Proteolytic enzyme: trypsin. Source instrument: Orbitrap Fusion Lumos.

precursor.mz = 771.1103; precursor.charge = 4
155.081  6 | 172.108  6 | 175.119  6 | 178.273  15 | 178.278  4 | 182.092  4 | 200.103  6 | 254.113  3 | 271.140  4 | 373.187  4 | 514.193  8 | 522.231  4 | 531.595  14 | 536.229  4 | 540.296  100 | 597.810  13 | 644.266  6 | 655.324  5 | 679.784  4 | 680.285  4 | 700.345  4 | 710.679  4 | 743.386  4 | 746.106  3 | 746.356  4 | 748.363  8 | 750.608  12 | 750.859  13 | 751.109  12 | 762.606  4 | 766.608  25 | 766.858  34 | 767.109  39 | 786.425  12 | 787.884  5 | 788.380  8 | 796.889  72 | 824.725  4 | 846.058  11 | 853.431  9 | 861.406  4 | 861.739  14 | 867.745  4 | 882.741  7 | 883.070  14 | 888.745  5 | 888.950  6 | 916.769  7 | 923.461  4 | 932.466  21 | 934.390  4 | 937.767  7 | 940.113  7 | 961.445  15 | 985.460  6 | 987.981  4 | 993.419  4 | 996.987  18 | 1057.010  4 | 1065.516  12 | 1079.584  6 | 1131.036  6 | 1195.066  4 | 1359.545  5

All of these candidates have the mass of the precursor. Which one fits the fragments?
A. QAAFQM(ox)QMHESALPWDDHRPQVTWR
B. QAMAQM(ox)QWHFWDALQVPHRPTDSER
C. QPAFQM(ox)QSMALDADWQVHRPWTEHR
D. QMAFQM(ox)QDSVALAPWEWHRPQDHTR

Answer: A

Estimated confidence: 98%
What each peak is:
| m/z | ion |
|---|---|
| 172.11 | a(2) |
| 175.12 | y(1) |
| 182.09 | b(2)-H2O |
| 200.10 | b(2) |
| 254.11 | b(3)-NH3 |
| 271.14 | b(3) |
| 514.19 | internal PWDD |
| 531.60 | y(12)+++ |
| 536.23 | b(9)-H2O++ |
| 540.30 | y(8)++ |
| 597.81 | y(9)++ |
| 644.27 | b(11)-H2O++ |
| 655.32 | y(10)++ |
| 679.78 | b(12)-H2O++ |
| 680.29 | b(12)-H2O++ isotope |
| 710.68 | y(17)+++ |
| 748.36 | y(11)++ |
| 766.61 | prec-H2O++++ |
| 766.86 | prec-NH3++++ |
| 767.11 | prec-NH3++++ isotope |
| 786.43 | y(6) |
| 787.88 | y(12)-H2O++ |
| 788.38 | y(12)-NH3++ |
| 796.89 | y(12)++ |
| 846.06 | y(20)+++ |
| 853.43 | y(13)++ |
| 888.75 | y(21)+++ |
| 888.95 | y(14)++ |
| 923.46 | y(15)-H2O++ |
| 932.47 | y(15)++ |
| 934.39 | b(8)-H2O |
| 937.77 | y(22)+++ |
| 961.45 | y(23)+++ |
| 987.98 | y(16)-H2O++ |
| 993.42 | b(17)-NH3++ |
| 996.99 | y(16)++ |
| 1057.01 | y(17)-NH3++ |
| 1065.52 | y(17)++ |
| 1079.58 | y(8) |
| 1131.04 | y(18)++ |
| 1195.07 | y(19)++ |
| 1359.55 | b(12)-NH3 |